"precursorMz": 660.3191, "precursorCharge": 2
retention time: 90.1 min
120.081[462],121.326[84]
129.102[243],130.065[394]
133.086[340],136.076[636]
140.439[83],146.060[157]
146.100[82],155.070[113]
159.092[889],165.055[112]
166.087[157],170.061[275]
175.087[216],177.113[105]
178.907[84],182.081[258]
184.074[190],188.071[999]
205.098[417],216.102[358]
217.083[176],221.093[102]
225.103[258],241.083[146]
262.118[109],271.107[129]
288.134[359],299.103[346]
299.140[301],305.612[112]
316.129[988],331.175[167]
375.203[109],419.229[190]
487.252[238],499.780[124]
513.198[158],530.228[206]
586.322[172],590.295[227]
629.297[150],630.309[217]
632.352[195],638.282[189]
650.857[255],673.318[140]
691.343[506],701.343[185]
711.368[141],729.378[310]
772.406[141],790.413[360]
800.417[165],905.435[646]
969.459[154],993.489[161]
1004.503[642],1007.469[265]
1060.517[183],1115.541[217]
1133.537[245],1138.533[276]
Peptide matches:
#1 WEVDVTGKEAW [0.99]
Modifications: none
Monoisotopic mass: 1318.6194 Da
Precursor error: +3.2 ppm
Intensity explained: 35%
Source protein: E3 ubiquitin-protein ligase TRIM21 (TRIM21, P19474)
Protein's organism: Homo sapiens
Measured neutral mass: 1318.624 Da
Stretches of unproven order: G7-A10
Labelled peaks:
120.081[462] [none],121.326[84] [none]
129.102[243] [none],130.065[394] [none]
133.086[340] [none],136.076[636] [none]
140.439[83] [none],146.060[157] [none]
146.100[82] [none],155.070[113] [none]
159.092[889] [immonium W],165.055[112] [none]
166.087[157] [none],170.061[275] [none]
175.087[216] [none],177.113[105] [none]
178.907[84] [none],182.081[258] [none]
184.074[190] [none],188.071[999] [none]
205.098[417] [y1],216.102[358] [none]
217.083[176] [none],221.093[102] [none]
225.103[258] [none],241.083[146] [none]
262.118[109] [none],271.107[129] [none]
288.134[359] [a2],299.103[346] [none]
299.140[301] [none],305.612[112] [none]
316.129[988] [b2],331.175[167] [none]
375.203[109] [none],419.229[190] [none]
487.252[238] [none],499.780[124] [none]
513.198[158] [none],530.228[206] [b4]
586.322[172] [none],590.295[227] [y5]
629.297[150] [b5],630.309[217] [none]
632.352[195] [none],638.282[189] [none]
650.857[255] [none],673.318[140] [none]
691.343[506] [y6],701.343[185] [none]
711.368[141] [none],729.378[310] [none]
772.406[141] [y7-H2O],790.413[360] [y7]
800.417[165] [none],905.435[646] [y8]
969.459[154] [none],993.489[161] [none]
1004.503[642] [y9],1007.469[265] [none]
1060.517[183] [none],1115.541[217] [b10]
1133.537[245] [y10],1138.533[276] [none]

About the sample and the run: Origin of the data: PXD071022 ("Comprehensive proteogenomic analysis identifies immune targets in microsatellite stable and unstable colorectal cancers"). The sample was obtained from Homo sapiens. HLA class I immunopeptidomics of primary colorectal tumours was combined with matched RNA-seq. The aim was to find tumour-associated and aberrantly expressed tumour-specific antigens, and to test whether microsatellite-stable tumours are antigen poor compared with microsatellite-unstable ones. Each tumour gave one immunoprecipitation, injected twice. The sample: material: primary tumor tissue (sigmoid colon); clinical group: colon adenocarcinoma; extract: HLA class I peptides (W6/32 immunoprecipitation). Undigested sample; no protease applied. Mass spectrometer used: Orbitrap Ascend.